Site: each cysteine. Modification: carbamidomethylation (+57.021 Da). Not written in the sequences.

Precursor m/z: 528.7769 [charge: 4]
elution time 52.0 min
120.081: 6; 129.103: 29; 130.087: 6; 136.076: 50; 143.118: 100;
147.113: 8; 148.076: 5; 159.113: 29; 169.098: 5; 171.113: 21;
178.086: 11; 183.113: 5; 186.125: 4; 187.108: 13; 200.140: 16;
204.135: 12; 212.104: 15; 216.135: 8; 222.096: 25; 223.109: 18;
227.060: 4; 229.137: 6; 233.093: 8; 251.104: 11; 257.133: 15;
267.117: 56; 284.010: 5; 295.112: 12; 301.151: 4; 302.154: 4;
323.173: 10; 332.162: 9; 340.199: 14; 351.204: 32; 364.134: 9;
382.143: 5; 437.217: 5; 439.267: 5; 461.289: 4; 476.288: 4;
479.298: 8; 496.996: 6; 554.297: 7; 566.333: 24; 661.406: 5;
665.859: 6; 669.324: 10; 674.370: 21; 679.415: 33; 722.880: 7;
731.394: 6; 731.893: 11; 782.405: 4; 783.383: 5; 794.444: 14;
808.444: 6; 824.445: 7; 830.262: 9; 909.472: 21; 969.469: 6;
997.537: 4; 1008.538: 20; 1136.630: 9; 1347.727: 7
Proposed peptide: GLMYSVNPNKVDDLSKFGK
Conf.: secure
Modified residues: none
Molecular formula: C94H150N24O29S
Theoretical neutral mass: 2111.0721 Da
Bond coverage: 15 of 18
Protein: Gastrokine-1 (GKN1, Q9NS71)
Protein positions: 118-136
Observed mass: 2111.078 Da
Stretches of unproven order: G1-L2, S5-V6, P8-N9
Labelled peaks: 120.081: immonium F | 129.103: y1-H2O | 130.087: y1-NH3 | 136.076: immonium Y | 143.118: a2 | 147.113: y1 | 171.113: b2 | 186.125: y2-H2O | 187.108: y2-NH3 | 204.135: y2 | 212.104: internal NP | 216.135: internal SK | 223.109: internal YS-CO | 233.093: internal YS-H2O | 251.104: internal YS | 267.117: internal MY-CO | 295.112: internal MY | 301.151: internal SVN | 302.154: b3 | 340.199: internal PNK | 351.204: y3 | 364.134: internal MYS-H2O | 382.143: internal MYS | 439.267: internal PNKV | 461.289: y4-H2O | 476.288: internal LSKF | 479.298: y4 | 554.297: internal PNKVD | 566.333: y5 | 661.406: y6-H2O | 665.859: y12-NH3^2 | 669.324: internal PNKVDD | 674.370: y12^2 | 679.415: y6 | 722.880: y13-NH3^2 | 731.394: y13^2 | 731.893: y13^2 13C | 794.444: y7 | 824.445: y15^2 | 909.472: y8 | 1008.538: y9 | 1136.630: y10 | 1347.727: y12

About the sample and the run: The sample originates from Homo sapiens. The digest was prepared with trypsin. Fragmentation was done with HCD.